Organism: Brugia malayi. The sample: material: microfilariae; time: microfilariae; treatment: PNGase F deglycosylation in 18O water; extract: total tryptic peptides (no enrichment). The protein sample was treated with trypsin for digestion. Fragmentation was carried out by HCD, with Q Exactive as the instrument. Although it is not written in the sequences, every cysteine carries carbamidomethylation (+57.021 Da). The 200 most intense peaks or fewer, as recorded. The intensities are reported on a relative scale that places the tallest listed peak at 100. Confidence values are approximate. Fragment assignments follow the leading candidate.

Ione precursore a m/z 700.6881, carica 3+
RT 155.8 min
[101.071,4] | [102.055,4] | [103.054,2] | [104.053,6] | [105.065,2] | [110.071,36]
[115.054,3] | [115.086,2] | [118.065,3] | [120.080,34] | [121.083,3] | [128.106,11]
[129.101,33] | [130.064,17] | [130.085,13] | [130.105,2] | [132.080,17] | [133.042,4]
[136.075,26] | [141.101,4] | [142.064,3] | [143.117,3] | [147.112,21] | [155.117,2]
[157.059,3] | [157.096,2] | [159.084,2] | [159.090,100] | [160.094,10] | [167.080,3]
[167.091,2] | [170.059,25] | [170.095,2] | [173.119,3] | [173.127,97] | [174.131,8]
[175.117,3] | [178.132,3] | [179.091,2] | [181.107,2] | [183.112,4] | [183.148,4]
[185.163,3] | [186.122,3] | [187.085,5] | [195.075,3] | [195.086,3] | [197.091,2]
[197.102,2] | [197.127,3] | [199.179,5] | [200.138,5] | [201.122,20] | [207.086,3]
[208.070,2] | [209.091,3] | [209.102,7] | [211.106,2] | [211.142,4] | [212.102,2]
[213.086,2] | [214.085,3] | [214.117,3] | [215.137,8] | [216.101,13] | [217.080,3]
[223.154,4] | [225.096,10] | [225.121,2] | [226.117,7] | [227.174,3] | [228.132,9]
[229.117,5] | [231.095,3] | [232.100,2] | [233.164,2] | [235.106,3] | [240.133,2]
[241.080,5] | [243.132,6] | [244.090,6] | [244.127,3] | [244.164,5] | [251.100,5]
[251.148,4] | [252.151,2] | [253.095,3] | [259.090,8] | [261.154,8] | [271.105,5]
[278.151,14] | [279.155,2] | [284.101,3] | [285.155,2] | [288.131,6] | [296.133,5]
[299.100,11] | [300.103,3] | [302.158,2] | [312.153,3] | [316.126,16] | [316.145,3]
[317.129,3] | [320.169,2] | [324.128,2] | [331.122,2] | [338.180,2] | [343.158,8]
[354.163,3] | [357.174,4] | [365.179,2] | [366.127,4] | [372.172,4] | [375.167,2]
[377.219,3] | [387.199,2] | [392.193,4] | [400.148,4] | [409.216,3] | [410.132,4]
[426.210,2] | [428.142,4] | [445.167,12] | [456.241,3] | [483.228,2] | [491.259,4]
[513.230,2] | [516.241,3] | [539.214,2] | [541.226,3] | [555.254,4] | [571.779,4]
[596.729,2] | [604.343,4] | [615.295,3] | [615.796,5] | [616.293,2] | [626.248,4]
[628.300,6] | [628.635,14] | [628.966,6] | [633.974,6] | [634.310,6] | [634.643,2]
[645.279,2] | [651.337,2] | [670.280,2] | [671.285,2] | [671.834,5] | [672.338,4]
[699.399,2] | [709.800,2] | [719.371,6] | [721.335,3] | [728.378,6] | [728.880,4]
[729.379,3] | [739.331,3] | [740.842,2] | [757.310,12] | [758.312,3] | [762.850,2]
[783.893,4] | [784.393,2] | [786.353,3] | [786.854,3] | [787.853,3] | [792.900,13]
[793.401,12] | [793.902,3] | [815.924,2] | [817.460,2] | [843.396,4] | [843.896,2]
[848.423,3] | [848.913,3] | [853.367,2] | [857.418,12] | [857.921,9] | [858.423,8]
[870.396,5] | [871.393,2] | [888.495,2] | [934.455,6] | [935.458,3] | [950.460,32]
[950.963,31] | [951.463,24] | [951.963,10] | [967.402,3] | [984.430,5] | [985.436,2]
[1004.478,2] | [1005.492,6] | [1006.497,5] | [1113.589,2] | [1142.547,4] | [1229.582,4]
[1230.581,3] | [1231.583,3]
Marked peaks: immonium Q at 101.071, immonium E at 102.055, immonium M at 104.053, immonium H at 110.071, y1-H2O at 129.101, y1-NH3 at 130.085, y1-H2O+i at 130.105, y1 at 147.112, immonium W at 159.090, immonium W+i at 160.094, a2 at 173.127, a2+i at 174.131, internal HA-CO at 181.107, b2-H2O at 183.112, internal NV-CO at 186.122, internal SH-CO at 197.102, internal II-CO at 199.179, internal IN-CO at 200.138, b2 at 201.122, internal SH-H2O at 207.086, internal HA at 209.102, internal NV at 214.117, internal EI-CO at 215.137, internal SH at 225.096, internal EI-H2O at 225.121, internal II at 227.174, internal IN at 228.132, internal DI at 229.117, internal EE-CO at 231.095, internal EE-H2O at 241.080, internal EI at 243.132, internal QD at 244.090, internal EE at 259.090, y2 at 278.151, y2+i at 279.155, internal WE-CO at 288.131, internal SHA at 296.133, internal WE at 316.126, internal WE+i at 317.129, internal ISH-H2O at 320.169, internal SQD at 331.122, internal ISH at 338.180, internal DIN at 343.158, internal EEI-H2O at 354.163, internal QDI at 357.174, internal EEI at 372.172, y3 at 377.219, b3 at 387.199, internal ISHA at 409.216, internal WEE at 445.167, y4 at 491.259, b4 at 516.241, y10^2 at 571.779, y5 at 604.343, y11^2 at 615.295, y16^3 at 633.974, y16^3+i at 634.310, y16^3+2i at 634.643, b5 at 645.279, y12^2 at 671.834, y12^2+i at 672.338, y6 at 719.371, y13^2 at 728.378, y13^2+i at 728.880, y13^2+2i at 729.379, y14-H2O^2 at 783.893, y14-H2O^2+i at 784.393, y14^2 at 792.900, y14^2+i at 793.401, y14^2+2i at 793.902, y15-NH3^2 at 848.913, y15^2 at 857.418, y15^2+i at 857.921, y15^2+2i at 858.423, y8 at 934.455, y8+i at 935.458, y16^2 at 950.460, y16^2+i at 950.963, y16^2+2i at 951.463, y16^2+3i at 951.963, y9 at 1005.492, y9+i at 1006.497, y10 at 1142.547, y11 at 1229.582, y11+i at 1230.581, y11+2i at 1231.583
Best hit: SIWEEIISHASQDINVMK
Posterior probability: 0.99
Also possible: none found
Modified residues: none | Elemental formula: C92H146N24O30S | Calculated monoisotopic mass: 2099.0357 Da | Precursor error: +3.2 ppm | Precursor neutral mass: 2099.042 Da | Cleavage: one end was not made by the enzyme | Order not shown by the fragments: S1-I2, S11-Q12